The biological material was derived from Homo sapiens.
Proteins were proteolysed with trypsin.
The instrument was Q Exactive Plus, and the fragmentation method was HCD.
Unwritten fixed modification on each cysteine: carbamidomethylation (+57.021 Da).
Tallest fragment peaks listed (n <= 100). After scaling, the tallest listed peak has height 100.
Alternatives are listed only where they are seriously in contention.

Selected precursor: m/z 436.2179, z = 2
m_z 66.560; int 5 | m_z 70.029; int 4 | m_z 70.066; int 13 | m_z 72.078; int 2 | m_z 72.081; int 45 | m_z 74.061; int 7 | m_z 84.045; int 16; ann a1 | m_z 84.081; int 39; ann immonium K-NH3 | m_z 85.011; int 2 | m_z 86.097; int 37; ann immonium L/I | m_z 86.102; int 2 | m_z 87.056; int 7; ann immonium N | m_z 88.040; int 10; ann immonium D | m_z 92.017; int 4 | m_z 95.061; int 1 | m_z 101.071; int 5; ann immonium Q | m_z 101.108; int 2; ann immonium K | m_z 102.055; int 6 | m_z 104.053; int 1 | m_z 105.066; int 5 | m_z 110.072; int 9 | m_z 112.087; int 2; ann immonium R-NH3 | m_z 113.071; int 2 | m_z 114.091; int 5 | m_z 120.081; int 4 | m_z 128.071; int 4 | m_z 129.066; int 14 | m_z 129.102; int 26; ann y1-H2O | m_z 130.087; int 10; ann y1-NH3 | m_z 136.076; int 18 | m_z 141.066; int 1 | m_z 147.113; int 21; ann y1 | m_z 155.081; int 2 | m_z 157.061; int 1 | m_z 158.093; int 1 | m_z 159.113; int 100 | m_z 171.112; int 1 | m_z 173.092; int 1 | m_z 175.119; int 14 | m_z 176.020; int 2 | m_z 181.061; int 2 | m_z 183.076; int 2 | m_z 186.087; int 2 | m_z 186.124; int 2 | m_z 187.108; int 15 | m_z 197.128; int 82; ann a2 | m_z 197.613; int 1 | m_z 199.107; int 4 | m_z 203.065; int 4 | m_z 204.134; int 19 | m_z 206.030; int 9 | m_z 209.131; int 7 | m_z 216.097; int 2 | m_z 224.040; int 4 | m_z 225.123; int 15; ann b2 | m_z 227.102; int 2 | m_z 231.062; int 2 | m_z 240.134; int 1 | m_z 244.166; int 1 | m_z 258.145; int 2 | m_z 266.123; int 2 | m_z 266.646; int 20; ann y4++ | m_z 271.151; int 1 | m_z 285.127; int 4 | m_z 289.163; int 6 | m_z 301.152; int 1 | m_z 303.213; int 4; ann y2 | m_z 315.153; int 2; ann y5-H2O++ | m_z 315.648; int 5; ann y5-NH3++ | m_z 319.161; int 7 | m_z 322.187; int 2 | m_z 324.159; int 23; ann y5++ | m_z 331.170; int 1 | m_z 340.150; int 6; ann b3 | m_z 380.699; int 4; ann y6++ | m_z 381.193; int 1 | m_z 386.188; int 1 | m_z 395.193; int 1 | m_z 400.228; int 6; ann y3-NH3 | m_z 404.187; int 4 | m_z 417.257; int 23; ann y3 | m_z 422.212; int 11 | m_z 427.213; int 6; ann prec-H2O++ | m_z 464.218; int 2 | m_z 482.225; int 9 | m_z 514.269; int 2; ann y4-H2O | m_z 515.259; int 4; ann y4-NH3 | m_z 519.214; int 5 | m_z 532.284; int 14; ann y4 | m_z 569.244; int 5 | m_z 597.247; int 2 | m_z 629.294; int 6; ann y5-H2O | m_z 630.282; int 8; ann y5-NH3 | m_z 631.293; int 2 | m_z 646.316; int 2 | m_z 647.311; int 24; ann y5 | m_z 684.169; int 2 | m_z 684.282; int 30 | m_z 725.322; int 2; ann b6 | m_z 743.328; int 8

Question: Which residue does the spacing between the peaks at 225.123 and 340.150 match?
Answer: The gap equals 115.027 and corresponds to aspartate (D), which has a residue mass of 115.027.

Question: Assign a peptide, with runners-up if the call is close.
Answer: (-17.03)-QIDDNRK
Match confidence: 99%
Apparently also in the isolation window: SVSDYDGK/2 at m/z 435.70, with b2 187.108, y2 204.134, y3 319.161, y4 482.225, y5 597.247, y6 684.282